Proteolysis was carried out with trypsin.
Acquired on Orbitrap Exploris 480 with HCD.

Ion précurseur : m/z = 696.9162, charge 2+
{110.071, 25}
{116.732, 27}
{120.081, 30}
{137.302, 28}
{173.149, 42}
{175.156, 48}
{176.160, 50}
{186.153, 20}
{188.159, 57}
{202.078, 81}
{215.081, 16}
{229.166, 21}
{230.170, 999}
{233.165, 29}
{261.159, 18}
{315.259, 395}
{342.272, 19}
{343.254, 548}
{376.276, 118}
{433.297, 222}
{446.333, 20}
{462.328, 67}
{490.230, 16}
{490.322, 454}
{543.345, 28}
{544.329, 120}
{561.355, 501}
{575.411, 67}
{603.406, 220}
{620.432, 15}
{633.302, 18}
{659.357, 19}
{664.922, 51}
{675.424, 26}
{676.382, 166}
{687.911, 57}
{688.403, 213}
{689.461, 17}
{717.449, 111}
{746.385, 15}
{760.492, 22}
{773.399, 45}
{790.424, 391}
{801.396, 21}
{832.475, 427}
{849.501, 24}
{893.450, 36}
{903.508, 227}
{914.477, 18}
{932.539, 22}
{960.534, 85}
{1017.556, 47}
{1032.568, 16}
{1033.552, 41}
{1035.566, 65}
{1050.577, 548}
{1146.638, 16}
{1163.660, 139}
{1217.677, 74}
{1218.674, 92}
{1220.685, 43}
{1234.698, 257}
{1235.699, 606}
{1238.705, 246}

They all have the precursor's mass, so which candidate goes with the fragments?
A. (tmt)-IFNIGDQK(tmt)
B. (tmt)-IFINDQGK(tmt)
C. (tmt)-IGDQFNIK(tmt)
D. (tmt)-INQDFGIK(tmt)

B, which is (tmt)-IFINDQGK(tmt). The number of matched b and y ions is 8 for A, 14 for B, 6 for C and 4 for D.

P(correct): 99%
Fragment ions:
120.081 immonium F
230.170 intact tag
233.165 int. FI-CO
261.159 int. FI
315.259 a1
343.254 b1
376.276 y1
433.297 y2
462.328 a2
490.230 int. FIND
490.322 b2
543.345 y3-H2O
544.329 y3-NH3
561.355 y3
575.411 a3
603.406 b3
659.357 y4-NH3
676.382 y4
687.911 prec-H2O²⁺
688.403 prec-NH3²⁺
717.449 b4
773.399 y5-NH3
790.424 y5
832.475 b5
903.508 y6
932.539 a6
960.534 b6
1017.556 b7
1032.568 y7-H2O
1033.552 y7-NH3
1050.577 y7